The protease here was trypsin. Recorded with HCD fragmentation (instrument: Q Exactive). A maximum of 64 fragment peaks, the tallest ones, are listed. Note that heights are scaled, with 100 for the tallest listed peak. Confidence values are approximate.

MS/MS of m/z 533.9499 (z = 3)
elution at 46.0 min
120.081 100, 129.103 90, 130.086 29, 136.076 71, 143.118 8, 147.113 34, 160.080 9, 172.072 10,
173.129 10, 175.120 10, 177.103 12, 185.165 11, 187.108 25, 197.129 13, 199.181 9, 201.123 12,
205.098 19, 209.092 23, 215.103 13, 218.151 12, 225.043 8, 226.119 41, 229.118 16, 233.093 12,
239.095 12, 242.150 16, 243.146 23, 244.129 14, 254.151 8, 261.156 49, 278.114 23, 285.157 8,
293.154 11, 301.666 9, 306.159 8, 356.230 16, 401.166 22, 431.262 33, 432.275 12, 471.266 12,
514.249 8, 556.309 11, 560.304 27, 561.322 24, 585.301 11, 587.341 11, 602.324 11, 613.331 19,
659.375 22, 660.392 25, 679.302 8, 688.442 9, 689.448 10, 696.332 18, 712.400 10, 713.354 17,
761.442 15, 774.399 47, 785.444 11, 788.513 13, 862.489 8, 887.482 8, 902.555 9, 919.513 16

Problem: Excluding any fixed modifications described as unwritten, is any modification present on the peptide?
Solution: No, none to report.

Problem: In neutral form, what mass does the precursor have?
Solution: The value is 1598.828 Da, the product of (m/z − 1.00728) and 3.

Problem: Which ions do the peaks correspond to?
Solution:
mz,ion
147.113,y(1) +K
261.156,y(2) +N
431.262,y(4) +GI
560.304,y(5) +E
659.375,y(6) +V
774.399,y(7) +D
887.482,y(8) +L
243.146,b(2) +NK
356.230,b(3) +I
585.301,b(5) +DN
293.154,b(5)++
713.354,b(6) +Q
129.103,y(1)-H2O
130.086,y(1)-NH3
244.129,y(2)-NH3
226.119,b(2)-NH3
696.332,b(6)-NH3
285.157,internal GIN
401.166,internal DVEG

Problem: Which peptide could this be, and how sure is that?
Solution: NKIDNQLDVEGINK
How sure: 0.99
Could also be: -